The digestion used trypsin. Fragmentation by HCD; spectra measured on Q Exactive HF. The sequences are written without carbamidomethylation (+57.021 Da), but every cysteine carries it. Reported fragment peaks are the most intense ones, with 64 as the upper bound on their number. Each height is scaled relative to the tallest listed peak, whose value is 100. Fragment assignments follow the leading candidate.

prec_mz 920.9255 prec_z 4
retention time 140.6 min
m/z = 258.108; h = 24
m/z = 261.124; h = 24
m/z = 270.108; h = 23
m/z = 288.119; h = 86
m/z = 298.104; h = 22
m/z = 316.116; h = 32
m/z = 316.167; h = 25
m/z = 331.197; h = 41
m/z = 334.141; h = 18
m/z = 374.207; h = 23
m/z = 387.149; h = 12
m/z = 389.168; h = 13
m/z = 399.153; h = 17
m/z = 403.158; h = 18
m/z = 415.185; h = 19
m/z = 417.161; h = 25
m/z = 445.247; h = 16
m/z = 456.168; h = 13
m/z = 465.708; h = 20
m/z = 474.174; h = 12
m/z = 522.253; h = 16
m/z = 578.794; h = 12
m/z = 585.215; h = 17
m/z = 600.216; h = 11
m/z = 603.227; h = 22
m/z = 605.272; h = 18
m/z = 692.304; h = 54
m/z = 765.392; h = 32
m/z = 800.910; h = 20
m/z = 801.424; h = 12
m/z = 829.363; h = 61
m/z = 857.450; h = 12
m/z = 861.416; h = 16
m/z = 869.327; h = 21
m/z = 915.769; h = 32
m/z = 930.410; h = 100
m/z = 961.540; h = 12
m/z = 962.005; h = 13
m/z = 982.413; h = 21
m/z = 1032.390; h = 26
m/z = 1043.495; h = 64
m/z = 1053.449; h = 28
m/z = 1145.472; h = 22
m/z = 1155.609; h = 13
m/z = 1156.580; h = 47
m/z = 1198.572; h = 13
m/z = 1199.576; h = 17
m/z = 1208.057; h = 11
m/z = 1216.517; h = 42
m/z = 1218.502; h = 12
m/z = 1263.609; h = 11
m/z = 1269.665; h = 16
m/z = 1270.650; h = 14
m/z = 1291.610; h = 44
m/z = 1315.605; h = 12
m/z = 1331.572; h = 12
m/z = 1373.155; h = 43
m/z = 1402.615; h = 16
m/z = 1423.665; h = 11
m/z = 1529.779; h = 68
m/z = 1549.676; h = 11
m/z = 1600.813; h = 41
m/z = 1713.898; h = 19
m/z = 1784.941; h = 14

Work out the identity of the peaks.
331.197: y3 +PSK, 445.247: y4 +N, 605.272: y5 +C, 692.304: y6 +S, 829.363: y7 +H, 415.185: y7 2+, 930.410: y8 +T, 465.708: y8 2+, 1043.495: y9 +I, 522.253: y9 2+, 1156.580: y10 +L, 578.794: y10 2+, 1269.665: y11 +L, 1529.779: y13 +PY, 765.392: y13 2+, 1600.813: y14 +A, 800.910: y14 2+, 1713.898: y15 +I, 857.450: y15 2+, 1784.941: y16 +A, 1198.572: y21 2+, 1291.610: y23 2+ +GE, 861.416: y23 3+, 1373.155: y24 2+ +Y, 915.769: y24 3+, 288.119: b3 +TDA, 417.161: b4 +E, 603.227: b6 +GE, 270.108: b3-H2O, 399.153: b4-H2O, 456.168: b5-H2O, 585.215: b6-H2O, 389.168: a4, 258.108: int(AEG), 261.124: int(PY), 298.104: int(DAE-H2O), 316.116: int(DAE), 334.141: int(GEF), 374.207: int(PYL), 387.149: int(AEGE)

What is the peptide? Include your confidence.
TDAEGEFSVYGEEDETHAIAPYLLITHSCNPSK
Est. probability: 0.99

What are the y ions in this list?
y3, y4, y5, y6, y7, y8, y9, y10, y11, y13, y14, y15, y16, y21, y23 and y24.

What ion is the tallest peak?
You are looking at y8 at m/z 930.410, which corresponds to the last 8 residues (THSCNPSK), charge 1+.